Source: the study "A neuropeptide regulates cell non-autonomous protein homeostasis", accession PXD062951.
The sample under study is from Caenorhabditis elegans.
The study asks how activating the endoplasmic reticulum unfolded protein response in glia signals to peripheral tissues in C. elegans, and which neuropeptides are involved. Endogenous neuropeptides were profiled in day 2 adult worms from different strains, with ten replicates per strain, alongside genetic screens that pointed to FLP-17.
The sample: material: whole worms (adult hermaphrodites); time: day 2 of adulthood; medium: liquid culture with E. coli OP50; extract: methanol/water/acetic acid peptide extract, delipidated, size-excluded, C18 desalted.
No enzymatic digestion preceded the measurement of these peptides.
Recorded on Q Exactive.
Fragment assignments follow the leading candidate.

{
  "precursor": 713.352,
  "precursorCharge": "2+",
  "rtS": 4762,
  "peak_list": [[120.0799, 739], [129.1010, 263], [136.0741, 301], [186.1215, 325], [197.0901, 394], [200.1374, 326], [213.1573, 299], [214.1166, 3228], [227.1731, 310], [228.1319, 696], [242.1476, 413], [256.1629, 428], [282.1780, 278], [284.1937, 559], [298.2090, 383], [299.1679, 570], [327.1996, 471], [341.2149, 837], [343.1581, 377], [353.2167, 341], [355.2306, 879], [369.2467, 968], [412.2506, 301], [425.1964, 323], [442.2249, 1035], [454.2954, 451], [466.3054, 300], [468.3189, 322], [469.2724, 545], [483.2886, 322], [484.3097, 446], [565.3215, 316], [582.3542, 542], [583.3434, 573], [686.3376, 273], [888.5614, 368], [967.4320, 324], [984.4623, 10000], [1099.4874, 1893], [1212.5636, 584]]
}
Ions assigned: 686.3376 = y5, 984.4623 = y8, 1099.4874 = y9, 1212.5636 = y10, 214.1166 = b2, 327.1996 = b3, 442.2249 = b4, 967.4320 = y8-NH3, 197.0901 = b2-NH3, 425.1964 = b4-NH3, 186.1215 = a2, 200.1374 = int. NL-CO, 228.1319 = int. NL, 343.1581 = int. NLD, 120.0799 = imm F
First choice: VNLDPNSFRMSF-(-0.98) - strong, 90%
Modifications: amidation on the C-terminus
Formula: C63H96N18O18S
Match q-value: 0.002
Protein match: Neuropeptide-like protein 1 (nlp-1, Q11088)
Precursor neutral mass: 1424.689 Da
Residues the ladder does not order: V1-N2, P5-S7, F8-F12